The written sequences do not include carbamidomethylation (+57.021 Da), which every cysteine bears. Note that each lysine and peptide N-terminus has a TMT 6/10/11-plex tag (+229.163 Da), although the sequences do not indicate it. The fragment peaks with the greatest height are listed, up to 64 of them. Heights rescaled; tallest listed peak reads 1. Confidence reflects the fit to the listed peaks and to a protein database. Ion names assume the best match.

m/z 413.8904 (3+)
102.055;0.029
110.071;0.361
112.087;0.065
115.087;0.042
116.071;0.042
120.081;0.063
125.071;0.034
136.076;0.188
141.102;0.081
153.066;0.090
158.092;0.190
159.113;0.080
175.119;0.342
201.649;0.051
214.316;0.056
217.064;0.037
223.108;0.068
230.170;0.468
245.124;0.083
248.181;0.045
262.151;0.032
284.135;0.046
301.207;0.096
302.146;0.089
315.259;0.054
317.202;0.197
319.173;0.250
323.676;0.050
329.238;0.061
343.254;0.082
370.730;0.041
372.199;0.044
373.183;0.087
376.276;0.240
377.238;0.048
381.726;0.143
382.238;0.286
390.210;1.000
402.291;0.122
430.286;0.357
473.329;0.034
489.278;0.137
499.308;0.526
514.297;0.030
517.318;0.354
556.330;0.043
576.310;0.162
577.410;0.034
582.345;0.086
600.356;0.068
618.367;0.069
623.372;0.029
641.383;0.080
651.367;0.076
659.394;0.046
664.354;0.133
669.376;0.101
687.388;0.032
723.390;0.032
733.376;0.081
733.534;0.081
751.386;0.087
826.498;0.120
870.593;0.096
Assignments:
ion	m/z
y1 +R	175.12
y2 +S	262.15
y3 +G	319.17
y4 +A	390.21
y5 +V	489.28
y6 +S	576.31
b1 +S	317.20
b2 +I	430.29
b3 +S	517.32
b4 +M(+15.99)	664.35
b5 +S	751.39
y1-NH3	158.09
y2-NH3	245.12
y3-NH3	302.15
y4-H2O	372.20
y4-NH3	373.18
b3-H2O	499.31
b4-CH4SO	600.36
b5-CH4SO	687.39
b5-H2O	733.38
a2	402.29
a5	723.39
imm. R-NH3	112.09
intact tag	230.17
Candidate sequences: {"SISM(+15.99)SVAGSR": 0.99}
Modifications: oxidation on M4 | Chemical formula: C47[13C]4H91N14[15N]O18S | Monoisotopic mass: 1238.6492 Da | Precursor mass error: +0.2 ppm | Protein's organism: Homo sapiens

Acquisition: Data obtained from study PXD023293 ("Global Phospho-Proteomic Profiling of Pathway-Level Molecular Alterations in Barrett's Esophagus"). This sample is of Homo sapiens origin. Conditions of this sample: material: esophageal biopsy; multiplexed: Barrett's esophagus, paired adjacent normal and non-Barrett's control biopsies. Digestion enzyme: trypsin. Spectrometer: Q Exactive HF-X. The peak lists were processed by MaxQuant, which moves fragments of known charge to their 1+ m/z.